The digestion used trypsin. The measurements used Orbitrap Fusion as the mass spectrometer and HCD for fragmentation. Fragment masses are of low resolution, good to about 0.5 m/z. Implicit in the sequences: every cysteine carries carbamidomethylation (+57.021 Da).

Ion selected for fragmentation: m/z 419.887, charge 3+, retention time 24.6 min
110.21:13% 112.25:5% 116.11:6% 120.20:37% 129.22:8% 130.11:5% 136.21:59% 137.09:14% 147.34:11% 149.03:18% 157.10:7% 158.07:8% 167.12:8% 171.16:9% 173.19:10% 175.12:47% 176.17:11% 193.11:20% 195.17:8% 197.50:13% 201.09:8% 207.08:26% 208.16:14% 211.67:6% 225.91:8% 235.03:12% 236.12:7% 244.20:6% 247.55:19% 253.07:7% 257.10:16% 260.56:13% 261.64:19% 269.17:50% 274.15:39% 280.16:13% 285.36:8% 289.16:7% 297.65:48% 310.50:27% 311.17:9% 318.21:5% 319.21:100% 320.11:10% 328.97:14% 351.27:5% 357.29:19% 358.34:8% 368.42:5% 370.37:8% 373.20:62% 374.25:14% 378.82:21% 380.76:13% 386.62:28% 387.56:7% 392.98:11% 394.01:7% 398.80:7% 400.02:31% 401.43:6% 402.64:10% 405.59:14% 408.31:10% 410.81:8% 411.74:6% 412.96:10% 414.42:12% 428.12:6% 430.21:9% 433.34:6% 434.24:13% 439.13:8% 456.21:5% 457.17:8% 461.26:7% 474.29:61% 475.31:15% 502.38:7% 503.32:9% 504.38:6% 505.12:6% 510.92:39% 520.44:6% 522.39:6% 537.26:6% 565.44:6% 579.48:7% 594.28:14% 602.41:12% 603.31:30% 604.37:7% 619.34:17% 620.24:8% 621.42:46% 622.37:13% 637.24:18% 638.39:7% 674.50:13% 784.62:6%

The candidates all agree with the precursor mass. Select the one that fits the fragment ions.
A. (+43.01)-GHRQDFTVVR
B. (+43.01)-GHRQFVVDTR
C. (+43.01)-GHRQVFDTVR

A. The b and y ions that match come to 17 for A, 9 for B and 13 for C.

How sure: probable
Peak annotations: 120.20 (Imm-F), 157.10 (y1-H2O), 158.07 (y1-NH3), 175.12 (y1), 257.10 (y2-NH3), 261.64 (b4^2+), 274.15 (y2), 311.17 (y5^2+), 319.21 (b5^2+), 373.20 (y3), 374.25 (y3 13C), 474.29 (y4), 475.31 (y4 13C), 510.92 (y8^2+), 579.48 (y9^2+), 621.42 (y5), 622.37 (y5 13C), 637.24 (b5), 638.39 (b5 13C)